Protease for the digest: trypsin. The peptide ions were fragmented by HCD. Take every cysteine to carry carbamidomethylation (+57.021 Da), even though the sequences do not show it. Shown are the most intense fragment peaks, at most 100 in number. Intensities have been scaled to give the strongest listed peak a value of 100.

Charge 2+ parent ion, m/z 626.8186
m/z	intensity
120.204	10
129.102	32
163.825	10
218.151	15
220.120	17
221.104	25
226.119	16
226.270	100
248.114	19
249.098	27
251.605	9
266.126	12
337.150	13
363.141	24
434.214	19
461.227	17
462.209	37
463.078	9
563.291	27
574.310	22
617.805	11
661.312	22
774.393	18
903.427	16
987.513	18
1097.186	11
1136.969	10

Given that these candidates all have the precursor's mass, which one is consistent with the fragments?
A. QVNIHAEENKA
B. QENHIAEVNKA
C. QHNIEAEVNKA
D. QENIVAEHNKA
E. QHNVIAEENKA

It is E, QHNVIAEENKA. Counting the matched b and y ions gives 3 for A, 2 for B, 4 for C, 2 for D and 6 for E.

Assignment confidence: 0.99
Annotated peaks:
- 218.151: y2 +KA
- 461.227: y4 +EN
- 661.312: y6 +AE
- 774.393: y7 +I
- 987.513: y9 +NV
- 266.126: b2 +QH
- 248.114: b2-H2O
- 249.098: b2-NH3
- 363.141: b3-NH3
- 462.209: b4-NH3
- 574.310: b5-H2O
- 903.427: b8-H2O
- 617.805: p-H2O++